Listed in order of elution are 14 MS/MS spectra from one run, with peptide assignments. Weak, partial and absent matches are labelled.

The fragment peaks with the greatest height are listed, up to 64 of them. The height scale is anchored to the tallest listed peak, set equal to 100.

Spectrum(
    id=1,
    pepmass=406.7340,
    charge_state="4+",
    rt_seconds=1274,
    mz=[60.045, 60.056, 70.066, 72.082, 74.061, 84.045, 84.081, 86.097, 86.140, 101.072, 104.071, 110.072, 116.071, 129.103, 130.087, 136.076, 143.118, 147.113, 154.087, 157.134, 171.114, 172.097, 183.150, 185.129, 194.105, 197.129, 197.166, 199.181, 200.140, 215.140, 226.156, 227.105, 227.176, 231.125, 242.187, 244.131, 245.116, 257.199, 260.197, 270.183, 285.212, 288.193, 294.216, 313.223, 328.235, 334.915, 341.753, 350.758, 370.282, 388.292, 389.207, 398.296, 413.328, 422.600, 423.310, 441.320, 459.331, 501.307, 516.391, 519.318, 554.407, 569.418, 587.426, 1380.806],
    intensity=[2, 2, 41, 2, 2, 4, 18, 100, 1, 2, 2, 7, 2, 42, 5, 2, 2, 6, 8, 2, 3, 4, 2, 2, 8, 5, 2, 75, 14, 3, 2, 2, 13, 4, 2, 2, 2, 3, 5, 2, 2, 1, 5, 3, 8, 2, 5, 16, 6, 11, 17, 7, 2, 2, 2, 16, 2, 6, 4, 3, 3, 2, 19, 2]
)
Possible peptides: no confident match
Precursor neutral mass: 1622.907 Da

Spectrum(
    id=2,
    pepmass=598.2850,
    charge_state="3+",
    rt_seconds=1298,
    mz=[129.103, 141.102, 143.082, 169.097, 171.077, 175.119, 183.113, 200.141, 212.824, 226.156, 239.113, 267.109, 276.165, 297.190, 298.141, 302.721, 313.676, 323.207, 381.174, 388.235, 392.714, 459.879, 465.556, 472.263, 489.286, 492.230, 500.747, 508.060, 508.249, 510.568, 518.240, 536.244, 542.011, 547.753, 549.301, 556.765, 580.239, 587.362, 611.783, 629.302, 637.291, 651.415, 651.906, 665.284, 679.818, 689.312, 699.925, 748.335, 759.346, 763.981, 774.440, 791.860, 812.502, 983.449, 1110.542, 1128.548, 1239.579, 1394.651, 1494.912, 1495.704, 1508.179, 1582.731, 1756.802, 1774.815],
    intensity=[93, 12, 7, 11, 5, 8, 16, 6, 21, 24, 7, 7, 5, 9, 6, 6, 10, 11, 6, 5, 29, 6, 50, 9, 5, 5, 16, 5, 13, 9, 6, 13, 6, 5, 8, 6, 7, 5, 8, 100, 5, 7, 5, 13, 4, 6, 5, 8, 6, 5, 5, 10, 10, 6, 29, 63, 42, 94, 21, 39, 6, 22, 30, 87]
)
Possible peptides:
  [Gln->pyro-Glu]-QVSTHEQSESAHGRTR - near certain
Modifications: cyclisation to pyroglutamate on the N-terminus
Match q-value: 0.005
Protein's organism: Homo sapiens
Precursor neutral mass: 1791.833 Da
Fragment matches:
175.119	y1
276.165	y2
489.286	y4
313.676	y5^2+
392.714	y7^2+
500.747	y9^2+
1128.548	y10
629.302	y11^2+
1394.651	y12
1495.704	y13
1582.731	y14
791.860	y14^2+
298.141	b3
536.244	b5
665.284	b6
759.346	b14^2+
472.263	y4-NH3
983.449	y9-NH3
492.230	y9-NH3^2+
1110.542	y10-H2O
1239.579	y11-H2O
689.312	y12-NH3^2+
381.174	b4-H2O
518.240	b5-H2O
183.113	a2
508.249	a5
637.291	a6
239.113	TH internal
267.109	HE internal

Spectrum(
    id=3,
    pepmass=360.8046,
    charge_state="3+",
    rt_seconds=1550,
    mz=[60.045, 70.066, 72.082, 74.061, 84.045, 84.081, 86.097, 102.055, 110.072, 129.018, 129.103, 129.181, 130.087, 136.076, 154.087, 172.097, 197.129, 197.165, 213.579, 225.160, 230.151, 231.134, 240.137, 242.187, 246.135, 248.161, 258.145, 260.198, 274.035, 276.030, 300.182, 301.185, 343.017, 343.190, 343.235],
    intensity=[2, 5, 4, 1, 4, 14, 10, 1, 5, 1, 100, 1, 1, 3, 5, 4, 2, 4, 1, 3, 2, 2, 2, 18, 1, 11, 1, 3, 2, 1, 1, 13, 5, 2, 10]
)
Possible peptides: not identified
Precursor neutral mass: 1079.392 Da

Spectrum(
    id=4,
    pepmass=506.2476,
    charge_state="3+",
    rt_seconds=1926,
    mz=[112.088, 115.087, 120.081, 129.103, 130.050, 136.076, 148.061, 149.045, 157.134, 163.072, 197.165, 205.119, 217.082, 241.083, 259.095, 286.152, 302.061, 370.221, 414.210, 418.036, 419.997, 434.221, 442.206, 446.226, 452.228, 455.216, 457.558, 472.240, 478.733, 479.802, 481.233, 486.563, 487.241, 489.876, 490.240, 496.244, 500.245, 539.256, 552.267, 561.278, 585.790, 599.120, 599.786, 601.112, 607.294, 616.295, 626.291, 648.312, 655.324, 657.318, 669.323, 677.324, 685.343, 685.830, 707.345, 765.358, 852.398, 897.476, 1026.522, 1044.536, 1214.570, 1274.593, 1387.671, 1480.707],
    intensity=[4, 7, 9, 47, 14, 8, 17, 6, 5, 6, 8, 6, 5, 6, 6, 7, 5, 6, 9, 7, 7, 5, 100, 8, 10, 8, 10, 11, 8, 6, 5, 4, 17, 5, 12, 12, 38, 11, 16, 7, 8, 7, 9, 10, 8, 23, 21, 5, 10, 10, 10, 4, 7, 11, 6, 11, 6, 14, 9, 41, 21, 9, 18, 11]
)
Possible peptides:
  [Acetyl]-SRQFSSRSGYRSG - near certain
Modifications: acetylation on the N-terminus
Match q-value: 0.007
Protein's organism: Homo sapiens
Precursor neutral mass: 1515.721 Da
Fragment matches:
163.072	y2
539.256	y5
626.291	y6
478.733	y9^2+
552.267	y10^2+
616.295	y11^2+
130.050	b1
286.152	b2
414.210	b3
561.278	b4
648.312	b5
446.226	b7^2+
599.786	b10^2+
852.398	y8-NH3
607.294	y11-H2O^2+
685.343	y12-H2O^2+
685.830	y12-NH3^2+
481.233	b8-NH3^2+
669.323	b11-NH3^2+
500.245	prec-H2O^3+
112.088	immonium R-NH3
120.081	immonium F
136.076	immonium Y

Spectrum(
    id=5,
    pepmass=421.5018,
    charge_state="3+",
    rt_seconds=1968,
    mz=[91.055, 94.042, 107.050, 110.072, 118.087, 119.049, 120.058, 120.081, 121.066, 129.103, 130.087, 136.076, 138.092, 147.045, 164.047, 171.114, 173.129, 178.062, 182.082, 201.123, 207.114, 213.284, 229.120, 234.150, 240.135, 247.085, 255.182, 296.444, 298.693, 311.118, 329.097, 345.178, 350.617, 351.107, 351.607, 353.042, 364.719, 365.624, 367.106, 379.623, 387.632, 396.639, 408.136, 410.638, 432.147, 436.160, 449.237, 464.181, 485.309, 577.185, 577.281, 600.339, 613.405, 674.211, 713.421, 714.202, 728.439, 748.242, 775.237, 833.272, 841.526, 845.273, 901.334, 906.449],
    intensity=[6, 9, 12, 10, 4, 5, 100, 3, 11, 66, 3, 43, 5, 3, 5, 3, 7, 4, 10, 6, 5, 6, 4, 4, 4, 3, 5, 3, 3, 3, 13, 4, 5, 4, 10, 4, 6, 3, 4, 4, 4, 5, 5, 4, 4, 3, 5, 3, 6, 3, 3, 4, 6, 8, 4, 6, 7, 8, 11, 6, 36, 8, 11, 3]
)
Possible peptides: no peptide assigned
Precursor neutral mass: 1261.484 Da

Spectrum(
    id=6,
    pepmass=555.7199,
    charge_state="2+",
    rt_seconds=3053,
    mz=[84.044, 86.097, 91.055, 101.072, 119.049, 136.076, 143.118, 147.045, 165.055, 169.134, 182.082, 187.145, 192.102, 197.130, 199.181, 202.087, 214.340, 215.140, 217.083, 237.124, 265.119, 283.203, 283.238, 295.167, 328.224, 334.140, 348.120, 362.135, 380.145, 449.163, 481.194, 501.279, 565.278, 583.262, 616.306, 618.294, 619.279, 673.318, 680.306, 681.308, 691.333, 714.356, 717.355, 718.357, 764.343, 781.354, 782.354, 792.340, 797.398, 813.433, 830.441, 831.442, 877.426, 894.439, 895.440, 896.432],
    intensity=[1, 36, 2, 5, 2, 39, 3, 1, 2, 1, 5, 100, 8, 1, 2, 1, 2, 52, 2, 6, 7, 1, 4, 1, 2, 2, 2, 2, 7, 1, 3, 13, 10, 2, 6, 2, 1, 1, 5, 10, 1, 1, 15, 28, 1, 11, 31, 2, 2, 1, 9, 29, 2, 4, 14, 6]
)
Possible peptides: none found
Precursor neutral mass: 1109.425 Da

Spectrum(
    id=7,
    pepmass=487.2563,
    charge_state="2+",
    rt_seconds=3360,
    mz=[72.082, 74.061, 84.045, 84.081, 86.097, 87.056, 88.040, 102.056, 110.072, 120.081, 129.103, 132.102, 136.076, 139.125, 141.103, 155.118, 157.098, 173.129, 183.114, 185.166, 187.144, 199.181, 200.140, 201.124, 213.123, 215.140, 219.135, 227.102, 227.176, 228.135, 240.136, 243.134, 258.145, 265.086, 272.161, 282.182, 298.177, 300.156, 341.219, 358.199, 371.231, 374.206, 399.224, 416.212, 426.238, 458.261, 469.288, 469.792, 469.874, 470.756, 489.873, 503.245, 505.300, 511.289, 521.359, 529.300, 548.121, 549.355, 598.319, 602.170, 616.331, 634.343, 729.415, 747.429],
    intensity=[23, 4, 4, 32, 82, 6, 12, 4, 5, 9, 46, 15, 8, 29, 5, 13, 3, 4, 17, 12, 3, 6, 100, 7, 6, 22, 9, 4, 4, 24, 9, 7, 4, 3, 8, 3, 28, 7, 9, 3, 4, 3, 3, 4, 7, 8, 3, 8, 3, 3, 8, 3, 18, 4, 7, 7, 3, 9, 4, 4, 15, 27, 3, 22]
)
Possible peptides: none found
Precursor neutral mass: 972.498 Da

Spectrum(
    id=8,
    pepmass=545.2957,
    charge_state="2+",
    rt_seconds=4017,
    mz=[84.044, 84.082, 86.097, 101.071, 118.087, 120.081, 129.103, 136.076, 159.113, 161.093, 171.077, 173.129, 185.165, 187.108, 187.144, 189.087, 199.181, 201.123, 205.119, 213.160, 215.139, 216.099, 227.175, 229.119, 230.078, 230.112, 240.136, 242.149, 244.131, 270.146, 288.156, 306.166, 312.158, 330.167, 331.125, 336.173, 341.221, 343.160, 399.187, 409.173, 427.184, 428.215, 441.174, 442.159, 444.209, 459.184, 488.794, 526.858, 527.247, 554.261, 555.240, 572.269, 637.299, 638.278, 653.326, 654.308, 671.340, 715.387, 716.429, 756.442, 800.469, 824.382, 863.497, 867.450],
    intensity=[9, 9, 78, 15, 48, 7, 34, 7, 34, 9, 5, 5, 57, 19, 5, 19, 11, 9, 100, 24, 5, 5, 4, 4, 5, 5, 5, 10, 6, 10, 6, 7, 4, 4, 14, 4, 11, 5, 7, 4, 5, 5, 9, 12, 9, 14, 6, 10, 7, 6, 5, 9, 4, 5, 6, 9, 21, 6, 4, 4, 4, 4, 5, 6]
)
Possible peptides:
  VLQTNDLTSV - very likely
Modifications: none
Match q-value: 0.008
Protein's organism: Homo sapiens
Precursor neutral mass: 1088.577 Da
Fragment matches:
118.087	y1
205.119	y2
306.166	y3
213.160	b2
341.221	b3
671.340	b6
187.108	y2-H2O
288.156	y3-H2O
653.326	b6-H2O
654.308	b6-NH3
867.450	b8-H2O
185.165	a2
161.093	TS-CO internal
171.077	TS-H2O internal
187.144	LT-CO internal
189.087	TS internal
201.123	DL-CO internal
215.139	LT internal
216.099	TN internal
229.119	DL internal
230.078	ND internal
230.112	QT internal
242.149	LQ internal
312.158	DLT-H2O internal
330.167	DLT internal
331.125	TND internal
343.160	NDL internal
444.209	TNDL internal
459.184	QTND internal
84.044	immonium Q-NH3
86.097	immonium L/I
101.071	immonium Q

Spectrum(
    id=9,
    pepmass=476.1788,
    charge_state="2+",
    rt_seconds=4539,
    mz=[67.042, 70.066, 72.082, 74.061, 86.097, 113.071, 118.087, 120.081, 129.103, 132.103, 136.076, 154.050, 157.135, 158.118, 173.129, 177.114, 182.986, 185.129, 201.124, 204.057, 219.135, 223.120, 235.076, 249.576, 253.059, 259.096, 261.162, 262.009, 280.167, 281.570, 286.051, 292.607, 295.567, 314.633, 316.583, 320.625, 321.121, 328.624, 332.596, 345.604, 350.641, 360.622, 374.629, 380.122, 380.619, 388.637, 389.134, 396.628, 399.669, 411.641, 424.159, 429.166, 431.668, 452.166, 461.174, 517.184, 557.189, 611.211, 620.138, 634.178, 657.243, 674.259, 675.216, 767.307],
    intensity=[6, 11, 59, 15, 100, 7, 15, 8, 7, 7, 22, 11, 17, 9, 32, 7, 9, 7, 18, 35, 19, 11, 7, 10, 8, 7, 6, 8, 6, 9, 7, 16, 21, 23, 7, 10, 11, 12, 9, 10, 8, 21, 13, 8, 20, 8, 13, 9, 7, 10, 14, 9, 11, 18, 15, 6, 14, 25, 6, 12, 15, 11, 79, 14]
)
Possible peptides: not identified
Precursor neutral mass: 950.343 Da

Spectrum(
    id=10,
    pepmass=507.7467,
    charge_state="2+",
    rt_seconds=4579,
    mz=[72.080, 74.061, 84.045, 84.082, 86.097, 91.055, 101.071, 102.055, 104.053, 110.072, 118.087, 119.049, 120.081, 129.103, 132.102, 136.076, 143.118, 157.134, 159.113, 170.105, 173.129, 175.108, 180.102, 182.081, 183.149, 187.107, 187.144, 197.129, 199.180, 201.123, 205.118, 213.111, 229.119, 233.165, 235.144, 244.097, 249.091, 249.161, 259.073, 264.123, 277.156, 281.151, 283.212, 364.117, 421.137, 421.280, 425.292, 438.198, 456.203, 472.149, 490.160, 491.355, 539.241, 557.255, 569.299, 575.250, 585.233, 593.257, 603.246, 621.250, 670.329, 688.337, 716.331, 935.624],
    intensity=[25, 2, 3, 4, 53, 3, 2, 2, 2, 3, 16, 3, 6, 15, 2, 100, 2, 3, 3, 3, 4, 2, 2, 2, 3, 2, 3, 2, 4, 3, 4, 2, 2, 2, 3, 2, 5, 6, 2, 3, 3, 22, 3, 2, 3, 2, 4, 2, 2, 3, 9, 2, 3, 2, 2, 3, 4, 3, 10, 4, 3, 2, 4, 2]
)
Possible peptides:
  M[Oxidation]TDGSIIYV - very likely
Modifications: oxidation on M1
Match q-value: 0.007
Protein's organism: Homo sapiens
Precursor neutral mass: 1013.479 Da
Fragment matches:
118.087	y1
281.151	y2
249.091	b2
364.117	b3
421.137	b4
621.250	b6
490.160	b5-H2O
557.255	b6-CH4SO
603.246	b6-H2O
716.331	b7-H2O
593.257	a6
173.129	SI-CO internal
201.123	SI internal
249.161	IY-CO internal
277.156	IY internal
72.080	immonium V
74.061	immonium T
86.097	immonium L/I
104.053	immonium M
136.076	immonium Y

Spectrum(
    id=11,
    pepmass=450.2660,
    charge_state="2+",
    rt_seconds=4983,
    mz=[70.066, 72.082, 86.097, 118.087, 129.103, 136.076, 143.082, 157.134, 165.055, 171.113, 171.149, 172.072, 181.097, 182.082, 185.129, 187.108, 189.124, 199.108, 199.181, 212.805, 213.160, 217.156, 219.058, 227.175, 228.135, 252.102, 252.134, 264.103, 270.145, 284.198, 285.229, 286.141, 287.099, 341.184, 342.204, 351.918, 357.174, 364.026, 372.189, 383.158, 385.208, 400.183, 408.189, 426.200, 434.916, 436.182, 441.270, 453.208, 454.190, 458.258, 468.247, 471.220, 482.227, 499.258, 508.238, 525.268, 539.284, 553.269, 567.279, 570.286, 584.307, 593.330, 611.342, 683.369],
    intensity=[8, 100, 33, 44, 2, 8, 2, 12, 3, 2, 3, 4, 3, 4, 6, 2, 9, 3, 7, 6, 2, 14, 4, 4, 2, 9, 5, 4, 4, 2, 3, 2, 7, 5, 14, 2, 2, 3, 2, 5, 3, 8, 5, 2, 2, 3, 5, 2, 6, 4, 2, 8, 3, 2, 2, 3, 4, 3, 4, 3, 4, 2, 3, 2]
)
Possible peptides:
  ALNGDLVVV - likely
Precursor neutral mass: 898.517 Da
Fragment matches:
118.087	y1
217.156	y2
185.129	b2
471.220	b5
584.307	b6
683.369	b7
453.208	b5-H2O
454.190	b5-NH3
567.279	b6-NH3
157.134	a2
172.072	NG internal
213.160	LV internal
228.135	LN internal
286.141	GDL internal
287.099	NGD internal
385.208	GDLV internal
400.183	LNGD internal
72.082	immonium V
86.097	immonium L/I

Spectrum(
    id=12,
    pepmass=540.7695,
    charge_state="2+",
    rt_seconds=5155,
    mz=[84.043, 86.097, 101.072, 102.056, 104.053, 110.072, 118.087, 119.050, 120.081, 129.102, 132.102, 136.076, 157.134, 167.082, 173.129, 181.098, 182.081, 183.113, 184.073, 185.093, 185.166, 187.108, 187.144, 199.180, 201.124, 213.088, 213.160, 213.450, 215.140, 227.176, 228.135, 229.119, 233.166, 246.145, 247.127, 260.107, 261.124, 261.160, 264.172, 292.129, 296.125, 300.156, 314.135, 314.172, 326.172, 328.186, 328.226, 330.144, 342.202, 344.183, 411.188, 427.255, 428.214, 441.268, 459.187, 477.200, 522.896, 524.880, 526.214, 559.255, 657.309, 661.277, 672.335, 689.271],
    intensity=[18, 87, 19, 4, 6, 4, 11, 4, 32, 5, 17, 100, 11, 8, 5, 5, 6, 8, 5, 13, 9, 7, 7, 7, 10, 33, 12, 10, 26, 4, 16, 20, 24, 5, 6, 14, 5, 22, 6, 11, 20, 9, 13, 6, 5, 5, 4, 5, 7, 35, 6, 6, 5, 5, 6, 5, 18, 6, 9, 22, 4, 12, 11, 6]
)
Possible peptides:
  FLYPSEPDL - very likely
Modifications: none
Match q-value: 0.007
Protein's organism: Homo sapiens
Precursor neutral mass: 1079.524 Da
Fragment matches:
132.102	y1
247.127	y2
344.183	y3
657.309	y6
261.160	b2
229.119	y2-H2O
326.172	y3-H2O
233.166	a2
167.082	PS-H2O internal
185.093	PS internal
213.088	PD internal
261.124	YP internal
296.125	PSE-H2O internal
314.135	PSE internal
411.188	PSEP internal
477.200	YPSE internal
526.214	PSEPD internal
84.043	immonium E-H2O
86.097	immonium L/I
102.056	immonium E
120.081	immonium F
136.076	immonium Y

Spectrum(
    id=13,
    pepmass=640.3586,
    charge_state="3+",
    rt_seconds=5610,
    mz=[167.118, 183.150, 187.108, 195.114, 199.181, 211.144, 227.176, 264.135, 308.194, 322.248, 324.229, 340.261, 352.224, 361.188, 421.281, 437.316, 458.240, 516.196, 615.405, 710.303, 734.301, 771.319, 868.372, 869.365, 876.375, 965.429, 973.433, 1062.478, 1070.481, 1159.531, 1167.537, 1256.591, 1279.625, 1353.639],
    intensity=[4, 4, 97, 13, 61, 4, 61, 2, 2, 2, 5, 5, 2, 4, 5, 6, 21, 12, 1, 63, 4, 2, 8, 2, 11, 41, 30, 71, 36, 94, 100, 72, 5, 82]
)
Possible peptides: not identified
Precursor neutral mass: 1918.054 Da

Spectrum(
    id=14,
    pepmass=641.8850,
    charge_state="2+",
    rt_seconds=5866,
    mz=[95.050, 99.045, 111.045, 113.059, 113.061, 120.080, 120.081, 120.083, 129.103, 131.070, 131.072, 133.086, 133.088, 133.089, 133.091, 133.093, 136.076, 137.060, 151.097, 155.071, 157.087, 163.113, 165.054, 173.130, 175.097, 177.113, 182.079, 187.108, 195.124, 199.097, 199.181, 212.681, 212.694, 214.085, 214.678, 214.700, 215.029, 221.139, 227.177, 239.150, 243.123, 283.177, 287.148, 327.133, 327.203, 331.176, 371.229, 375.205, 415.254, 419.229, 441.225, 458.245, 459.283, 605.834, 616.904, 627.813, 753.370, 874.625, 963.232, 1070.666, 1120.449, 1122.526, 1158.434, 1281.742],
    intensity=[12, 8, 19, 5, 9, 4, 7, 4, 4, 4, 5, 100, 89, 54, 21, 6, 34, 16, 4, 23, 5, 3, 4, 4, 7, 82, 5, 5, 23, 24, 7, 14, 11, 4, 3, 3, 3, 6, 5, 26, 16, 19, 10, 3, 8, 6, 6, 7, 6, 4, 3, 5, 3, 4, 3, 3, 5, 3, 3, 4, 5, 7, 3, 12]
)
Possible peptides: unknown
Precursor neutral mass: 1281.755 Da

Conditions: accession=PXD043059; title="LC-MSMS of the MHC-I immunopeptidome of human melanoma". Organism(s): Homo sapiens. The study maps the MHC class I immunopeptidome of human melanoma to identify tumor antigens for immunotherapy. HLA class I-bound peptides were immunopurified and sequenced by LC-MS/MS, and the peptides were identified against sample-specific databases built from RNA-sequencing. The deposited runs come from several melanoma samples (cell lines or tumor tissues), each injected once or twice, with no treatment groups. The sample: extract: MHC class I immunoprecipitated peptides. Sample preparation did not include digestion with a protease. These spectra were measured on orbitrap.